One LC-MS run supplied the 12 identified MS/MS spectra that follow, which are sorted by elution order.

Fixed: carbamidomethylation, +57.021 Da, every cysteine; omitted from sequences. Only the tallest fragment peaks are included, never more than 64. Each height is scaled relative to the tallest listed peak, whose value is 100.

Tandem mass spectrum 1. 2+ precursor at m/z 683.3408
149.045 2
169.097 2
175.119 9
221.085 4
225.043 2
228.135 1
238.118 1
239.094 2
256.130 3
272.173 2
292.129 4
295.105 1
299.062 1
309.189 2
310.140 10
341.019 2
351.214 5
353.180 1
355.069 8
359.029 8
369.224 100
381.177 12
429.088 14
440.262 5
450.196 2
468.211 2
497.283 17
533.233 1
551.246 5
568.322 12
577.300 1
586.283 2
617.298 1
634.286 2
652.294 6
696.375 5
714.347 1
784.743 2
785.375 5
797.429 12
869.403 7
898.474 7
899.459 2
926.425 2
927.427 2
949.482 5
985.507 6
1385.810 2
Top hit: (-17.03)-QTPASTTQAGAPPR (near certain)
Elemental formula: C57H92N18O21 | Intensity explained: 78% | Backbone bonds with an ion: 12 of 13 | Source protein: Calpastatin (CAST, P20810) | Order not shown by the fragments: Q1-T2
Identified fragments: PA internal = 169.097, y1 = 175.119, PAS-H2O internal = 238.118, PAS internal = 256.130, y2 = 272.173, b3-H2O = 292.129, b3 = 310.140, y3-H2O = 351.214, a4 = 353.180, y3 = 369.224, b4 = 381.177, y4 = 440.262, b5-H2O = 450.196, b5 = 468.211, y5 = 497.283, b6-H2O = 551.246, y6 = 568.322, y12++ = 577.300, PASTTQ internal = 586.283, b7-H2O = 652.294, y7 = 696.375, y8 = 797.429, b9 = 869.403, y9 = 898.474, b10 = 926.425, b10 isotope = 927.427, y10 = 985.507

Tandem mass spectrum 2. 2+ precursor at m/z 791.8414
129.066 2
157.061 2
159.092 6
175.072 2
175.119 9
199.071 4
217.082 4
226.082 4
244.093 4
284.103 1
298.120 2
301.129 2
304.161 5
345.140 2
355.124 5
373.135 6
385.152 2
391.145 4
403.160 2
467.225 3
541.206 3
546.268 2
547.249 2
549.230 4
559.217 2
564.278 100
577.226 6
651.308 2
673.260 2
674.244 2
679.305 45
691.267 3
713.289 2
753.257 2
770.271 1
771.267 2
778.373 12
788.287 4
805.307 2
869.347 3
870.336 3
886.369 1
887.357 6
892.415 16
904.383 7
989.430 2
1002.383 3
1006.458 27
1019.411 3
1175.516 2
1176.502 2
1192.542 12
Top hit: SSSEWNNVDPYER (near certain)
Elemental formula: C67H95N19O26 | Intensity explained: 90% | Backbone bonds with an ion: 10 of 12 | Source protein: Calpain-1 catalytic subunit (CAPN1, P07384) | Order not shown by the fragments: S3-E4
Identified fragments: b2-H2O = 157.061, immonium W = 159.092, b2 = 175.072, y1 = 175.119, SE-H2O internal = 199.071, SE internal = 217.082, b3-H2O = 244.093, WN internal = 301.129, y2 = 304.161, b4-H2O = 373.135, SEW-H2O internal = 385.152, b4 = 391.145, SEW internal = 403.160, y3 = 467.225, y4-H2O = 546.268, y4-NH3 = 547.249, a5 = 549.230, b5-H2O = 559.217, y4 = 564.278, b5 = 577.226, b6-H2O = 673.260, b6-NH3 = 674.244, y5 = 679.305, b6 = 691.267, y6 = 778.373, b7-NH3 = 788.287, b7 = 805.307, b8-H2O = 886.369, b8-NH3 = 887.357, y7 = 892.415, b8 = 904.383, y8-NH3 = 989.430, b9-NH3 = 1002.383, y8 = 1006.458, b9 = 1019.411, y9-NH3 = 1175.516, y9 = 1192.542

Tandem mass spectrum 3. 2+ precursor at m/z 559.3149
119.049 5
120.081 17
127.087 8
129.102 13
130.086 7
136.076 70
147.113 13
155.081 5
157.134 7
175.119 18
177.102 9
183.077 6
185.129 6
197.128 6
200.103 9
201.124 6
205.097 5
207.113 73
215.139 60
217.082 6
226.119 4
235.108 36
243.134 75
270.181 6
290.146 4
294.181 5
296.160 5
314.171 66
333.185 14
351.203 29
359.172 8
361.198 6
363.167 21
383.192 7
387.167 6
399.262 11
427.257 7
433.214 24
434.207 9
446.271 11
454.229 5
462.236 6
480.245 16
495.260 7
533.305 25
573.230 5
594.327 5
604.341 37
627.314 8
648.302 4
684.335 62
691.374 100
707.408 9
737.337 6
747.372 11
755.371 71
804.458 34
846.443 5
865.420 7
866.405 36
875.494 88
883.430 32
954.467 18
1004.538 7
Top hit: LEALSASLGTR (near certain)
Elemental formula: C47H84N14O17 | Intensity explained: 44% | Backbone bonds with an ion: 9 of 10 | Source protein: Calpastatin (CAST, P20810) | Order not shown by the fragments: G9-T10
Identified fragments: AL-CO internal = 157.134, y1 = 175.119, AL internal = 185.129, LS internal = 201.124, a2 = 215.139, b2 = 243.134, b3-H2O = 296.160, b3 = 314.171, y3 = 333.185, a4 = 399.262, b4 = 427.257, y4 = 446.271, y5 = 533.305, y6 = 604.341, y7 = 691.374, y8 = 804.458, y9 = 875.494, y10 = 1004.538

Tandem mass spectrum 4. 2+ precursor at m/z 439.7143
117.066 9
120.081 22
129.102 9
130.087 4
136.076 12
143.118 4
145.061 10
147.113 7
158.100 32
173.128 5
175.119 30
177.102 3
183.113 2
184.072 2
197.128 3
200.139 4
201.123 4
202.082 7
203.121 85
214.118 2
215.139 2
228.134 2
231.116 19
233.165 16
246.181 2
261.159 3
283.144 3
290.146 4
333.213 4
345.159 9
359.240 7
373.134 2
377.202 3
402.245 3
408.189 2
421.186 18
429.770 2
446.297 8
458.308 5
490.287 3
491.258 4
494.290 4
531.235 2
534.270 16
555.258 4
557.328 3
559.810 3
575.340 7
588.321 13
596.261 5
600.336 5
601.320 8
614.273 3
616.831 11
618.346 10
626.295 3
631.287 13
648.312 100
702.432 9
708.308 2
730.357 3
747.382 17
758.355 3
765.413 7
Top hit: MVNLMDR (near certain)
Elemental formula: C35H63N11O11S2 | Intensity explained: 51% | Backbone bonds with an ion: 6 of 6 | Source protein: Calpain-1 catalytic subunit (CAPN1, P07384) | Order not shown by the fragments: none
Identified fragments: y1 = 175.119, NL-CO internal = 200.139, a2 = 203.121, VN internal = 214.118, NL internal = 228.134, b2 = 231.116, y2 = 290.146, b3 = 345.159, y3 = 421.186, y4 = 534.270, y5-NH3 = 631.287, y5 = 648.312, y6-NH3 = 730.357, y6 = 747.382

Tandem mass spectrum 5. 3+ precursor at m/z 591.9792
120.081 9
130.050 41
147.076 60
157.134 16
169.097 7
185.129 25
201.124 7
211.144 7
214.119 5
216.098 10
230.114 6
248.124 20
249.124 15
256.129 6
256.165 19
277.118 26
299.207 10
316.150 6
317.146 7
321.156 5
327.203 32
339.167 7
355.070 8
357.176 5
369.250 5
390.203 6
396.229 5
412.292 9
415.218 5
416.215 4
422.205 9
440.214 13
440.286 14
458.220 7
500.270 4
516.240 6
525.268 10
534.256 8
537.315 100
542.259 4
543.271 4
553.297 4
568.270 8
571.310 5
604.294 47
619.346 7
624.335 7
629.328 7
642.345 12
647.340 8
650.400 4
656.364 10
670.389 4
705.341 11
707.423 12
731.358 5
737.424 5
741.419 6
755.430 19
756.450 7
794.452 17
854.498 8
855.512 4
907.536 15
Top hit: LAAAISEVVSQTPASTTQ (near certain)
Elemental formula: C75H128N20O29 | Intensity explained: 51% | Backbone bonds with an ion: 11 of 17 | Source protein: Calpastatin (CAST, P20810) | Order not shown by the fragments: L1-A2, S6-E7, S10-Q11, P13-T16
Identified fragments: y1-NH3 = 130.050, y1 = 147.076, a2 = 157.134, PA internal = 169.097, b2 = 185.129, IS internal = 201.124, AAA internal = 214.119, SQ internal = 216.098, y2-H2O = 230.114, y2 = 248.124, PAS internal = 256.129, b3 = 256.165, a4 = 299.207, SEV internal = 316.150, SQT internal = 317.146, b4 = 327.203, TPAS internal = 357.176, a5 = 412.292, SEVV internal = 415.218, VSQT internal = 416.215, b5 = 440.286, y6 = 604.294, b7 = 656.364, y7 = 705.341, b8-H2O = 737.424, b8 = 755.430, b9 = 854.498

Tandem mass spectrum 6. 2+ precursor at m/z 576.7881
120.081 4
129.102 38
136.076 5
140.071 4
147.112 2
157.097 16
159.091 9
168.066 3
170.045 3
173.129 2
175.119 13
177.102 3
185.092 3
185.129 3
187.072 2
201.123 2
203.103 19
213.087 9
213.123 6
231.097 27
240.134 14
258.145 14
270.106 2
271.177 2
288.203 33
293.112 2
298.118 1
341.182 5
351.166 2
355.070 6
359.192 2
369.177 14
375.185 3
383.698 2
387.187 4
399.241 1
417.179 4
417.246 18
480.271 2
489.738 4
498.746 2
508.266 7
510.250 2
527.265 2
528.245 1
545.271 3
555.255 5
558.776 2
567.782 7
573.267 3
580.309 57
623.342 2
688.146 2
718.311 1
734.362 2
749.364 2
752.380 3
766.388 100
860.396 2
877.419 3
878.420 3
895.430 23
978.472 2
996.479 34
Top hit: GVTEWYELR (near certain)
Elemental formula: C53H77N13O16 | Intensity explained: 86% | Backbone bonds with an ion: 7 of 8 | Source protein: Calpain-1 catalytic subunit (CAPN1, P07384) | Order not shown by the fragments: G1-V2
Identified fragments: a2 = 129.102, immonium Y = 136.076, b2 = 157.097, immonium W = 159.091, VT-CO internal = 173.129, y1 = 175.119, VT internal = 201.123, TE-CO internal = 203.103, TE-H2O internal = 213.087, TE internal = 231.097, b3-H2O = 240.134, b3 = 258.145, y2-NH3 = 271.177, y2 = 288.203, YE internal = 293.112, a4 = 359.192, b4-H2O = 369.177, y5-NH3++ = 375.185, y5++ = 383.698, b4 = 387.187, TEW internal = 417.179, y3 = 417.246, y7-H2O++ = 489.738, y7++ = 498.746, a5 = 545.271, b5-H2O = 555.255, p-H2O++ = 567.782, b5 = 573.267, y4 = 580.309, y5-NH3 = 749.364, y5 = 766.388, y6-H2O = 877.419, y6-H2O isotope = 878.420, y6 = 895.430, y7 = 996.479

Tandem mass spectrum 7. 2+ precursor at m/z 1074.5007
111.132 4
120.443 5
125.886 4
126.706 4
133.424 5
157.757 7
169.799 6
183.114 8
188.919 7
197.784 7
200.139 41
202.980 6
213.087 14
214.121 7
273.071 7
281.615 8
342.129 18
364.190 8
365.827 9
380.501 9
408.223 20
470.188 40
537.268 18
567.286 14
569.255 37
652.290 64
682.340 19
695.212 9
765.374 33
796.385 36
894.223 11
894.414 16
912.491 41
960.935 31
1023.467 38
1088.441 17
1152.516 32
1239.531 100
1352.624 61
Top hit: NLPDEQVLSEEEIDENFK (near certain)
Elemental formula: C92H142N22O37 | Intensity explained: 75% | Backbone bonds with an ion: 11 of 17 | Source protein: Calpain-1 catalytic subunit (CAPN1, P07384) | Order not shown by the fragments: N1-L2, P3-E5, Q6-V7, N16-K18
Identified fragments: a2 = 200.139, PD internal = 213.087, PDE internal = 342.129, y3 = 408.223, PDEQ internal = 470.188, y4 = 537.268, b5 = 569.255, y5 = 652.290, PDEQVL internal = 682.340, y6 = 765.374, b7 = 796.385, y7 = 894.414, y16++ = 960.935, y8 = 1023.467, y9 = 1152.516, y10 = 1239.531, y11 = 1352.624

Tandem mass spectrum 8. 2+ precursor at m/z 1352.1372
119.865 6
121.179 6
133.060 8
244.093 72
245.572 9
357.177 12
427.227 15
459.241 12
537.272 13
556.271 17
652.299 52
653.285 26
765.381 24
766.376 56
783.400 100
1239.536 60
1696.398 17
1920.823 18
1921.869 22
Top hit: DQIQANLPDEQVLSEEEIDENFK (very likely)
Elemental formula: C115H179N29O46 | Intensity explained: 86% | Backbone bonds with an ion: 8 of 22 | Source protein: Calpain-1 catalytic subunit (CAPN1, P07384) | Order not shown by the fragments: D1-Q2, Q4-A5, N6-L7, P8-L13, S14-E17, E20-K23
Identified fragments: b2 = 244.093, b3 = 357.177, IQAN internal = 427.227, y4 = 537.272, b5 = 556.271, y5 = 652.299, b6-NH3 = 653.285, y6 = 765.381, b7-NH3 = 766.376, b7 = 783.400, y10 = 1239.536, b17-NH3 = 1921.869

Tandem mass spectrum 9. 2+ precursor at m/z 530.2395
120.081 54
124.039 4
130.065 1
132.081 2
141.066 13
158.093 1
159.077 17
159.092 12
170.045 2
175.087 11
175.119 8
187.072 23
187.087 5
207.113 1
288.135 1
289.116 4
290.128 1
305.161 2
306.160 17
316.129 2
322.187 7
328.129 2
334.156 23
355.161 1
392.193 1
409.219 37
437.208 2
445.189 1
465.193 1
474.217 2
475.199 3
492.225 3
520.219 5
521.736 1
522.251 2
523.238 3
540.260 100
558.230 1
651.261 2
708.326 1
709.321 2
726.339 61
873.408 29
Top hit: GEFWMSFR (near certain)
Elemental formula: C50H66N12O12S | Intensity explained: 88% | Backbone bonds with an ion: 6 of 7 | Source protein: Calpain-1 catalytic subunit (CAPN1, P07384) | Order not shown by the fragments: G1-E2
Identified fragments: immonium F = 120.081, y1-NH3 = 158.093, a2 = 159.077, immonium W = 159.092, y1 = 175.119, b2 = 187.072, y2-NH3 = 305.161, FW-CO internal = 306.160, b3-H2O = 316.129, y2 = 322.187, FW internal = 334.156, y5-NH3++ = 355.161, y3-NH3 = 392.193, y3 = 409.219, y6++ = 437.208, FWM internal = 465.193, a4 = 492.225, b4 = 520.219, y4-H2O = 522.251, y4-NH3 = 523.238, y4 = 540.260, b5 = 651.261, y5-H2O = 708.326, y5 = 726.339, y6 = 873.408

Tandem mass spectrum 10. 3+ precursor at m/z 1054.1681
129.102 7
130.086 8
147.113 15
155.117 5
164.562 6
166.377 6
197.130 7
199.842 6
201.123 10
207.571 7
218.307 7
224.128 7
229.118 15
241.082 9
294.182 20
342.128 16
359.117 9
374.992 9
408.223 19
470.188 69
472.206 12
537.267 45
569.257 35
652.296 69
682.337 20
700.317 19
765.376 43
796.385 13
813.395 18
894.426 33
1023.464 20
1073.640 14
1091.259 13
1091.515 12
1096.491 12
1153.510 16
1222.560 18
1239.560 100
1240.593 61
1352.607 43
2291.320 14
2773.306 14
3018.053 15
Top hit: VELDDQIQANLPDEQVLSEEEIDENFK at M+1 (very likely)
Elemental formula: C135H211N33O54 | Intensity explained: 58% | Backbone bonds with an ion: 12 of 26 | Source protein: Calpain-1 catalytic subunit (CAPN1, P07384) | Order not shown by the fragments: V1-E2, L3-Q6, Q8-V16, L17-E19
Identified fragments: y1-H2O = 129.102, y1-NH3 = 130.086, y1 = 147.113, a2 = 201.123, b2 = 229.118, y2 = 294.182, PDE internal = 342.128, y3 = 408.223, PDEQ internal = 470.188, LDDQ internal = 472.206, y4 = 537.267, PDEQV internal = 569.257, y5 = 652.296, PDEQVL internal = 682.337, b6 = 700.317, y6 = 765.376, b7 = 813.395, y7 = 894.426, y8 = 1023.464, y11 = 1352.607

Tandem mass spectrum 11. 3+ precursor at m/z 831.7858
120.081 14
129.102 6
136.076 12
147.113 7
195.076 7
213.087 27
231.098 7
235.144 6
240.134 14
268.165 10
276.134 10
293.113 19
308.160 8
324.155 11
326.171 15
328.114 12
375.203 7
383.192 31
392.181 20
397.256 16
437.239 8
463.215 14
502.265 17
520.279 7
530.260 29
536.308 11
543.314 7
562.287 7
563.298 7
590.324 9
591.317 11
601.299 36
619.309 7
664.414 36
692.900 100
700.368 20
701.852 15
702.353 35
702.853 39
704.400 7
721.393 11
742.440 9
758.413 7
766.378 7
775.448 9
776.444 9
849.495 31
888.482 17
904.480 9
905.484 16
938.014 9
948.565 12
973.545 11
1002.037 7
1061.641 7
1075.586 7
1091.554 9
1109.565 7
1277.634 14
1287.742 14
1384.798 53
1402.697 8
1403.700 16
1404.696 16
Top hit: ETIGFAVYEVPPELVGQPAVHLK (near certain)
Elemental formula: C117H181N27O33 | Intensity explained: 67% | Backbone bonds with an ion: 14 of 22 | Source protein: Calpain-1 catalytic subunit (CAPN1, P07384) | Order not shown by the fragments: E1-T2, G4-F5, Y8-E9, P12-E13, G16-Q17, P18-V20, H21-L22
Identified fragments: immonium F = 120.081, y1-H2O = 129.102, immonium Y = 136.076, y1 = 147.113, b2-H2O = 213.087, b2 = 231.098, PAV internal = 268.165, GFA internal = 276.134, YE internal = 293.113, PPE internal = 324.155, b3-H2O = 326.171, GFAV internal = 375.203, b4-H2O = 383.192, VYE internal = 392.181, y3 = 397.256, PPEL internal = 437.239, b5-H2O = 530.260, PPELV internal = 536.308, a6 = 591.317, b6-H2O = 601.299, b6 = 619.309, y6 = 664.414, y13++ = 692.900, b7-H2O = 700.368, y14++ = 742.440, y7-NH3 = 775.448, y8 = 849.495, y16++ = 888.482, y17++ = 938.014, y9 = 948.565, y18++ = 973.545, y10 = 1061.641, y20++ = 1075.586, b10-H2O = 1091.554, b10 = 1109.565, y12 = 1287.742, y13 = 1384.798

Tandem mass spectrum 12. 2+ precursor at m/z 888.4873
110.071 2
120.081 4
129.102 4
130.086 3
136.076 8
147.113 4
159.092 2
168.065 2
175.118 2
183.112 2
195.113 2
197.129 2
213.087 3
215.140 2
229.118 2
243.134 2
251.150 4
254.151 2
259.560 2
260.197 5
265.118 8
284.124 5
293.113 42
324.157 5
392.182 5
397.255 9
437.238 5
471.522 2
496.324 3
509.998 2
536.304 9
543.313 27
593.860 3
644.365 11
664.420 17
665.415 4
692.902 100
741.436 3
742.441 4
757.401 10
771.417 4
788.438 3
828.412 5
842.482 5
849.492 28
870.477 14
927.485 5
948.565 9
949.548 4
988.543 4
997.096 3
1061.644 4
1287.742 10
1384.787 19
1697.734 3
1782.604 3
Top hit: YEVPPELVGQPAVHLK (near certain)
Elemental formula: C83H130N20O23 | Intensity explained: 72% | Backbone bonds with an ion: 11 of 15 | Source protein: Calpain-1 catalytic subunit (CAPN1, P07384) | Order not shown by the fragments: Y1-E2, P5-E6, G9-Q10, P11-A12
Identified fragments: immonium H = 110.071, y1-H2O = 129.102, y1-NH3 = 130.086, immonium Y = 136.076, y1 = 147.113, PP internal = 195.113, VP internal = 197.129, EL-CO internal = 215.140, EV internal = 229.118, EL internal = 243.134, HL internal = 251.150, y2 = 260.197, a2 = 265.118, b2 = 293.113, PPE internal = 324.157, b3 = 392.182, y3 = 397.255, PPEL internal = 437.238, y4 = 496.324, y12++ = 644.365, y6 = 664.420, y13++ = 692.902, y14++ = 742.441, b7 = 828.412, y8 = 849.492, b8 = 927.485, y9 = 948.565, y10 = 1061.644, y12 = 1287.742, y13 = 1384.787

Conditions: The sample derives from Homo sapiens. Fragmentation by HCD.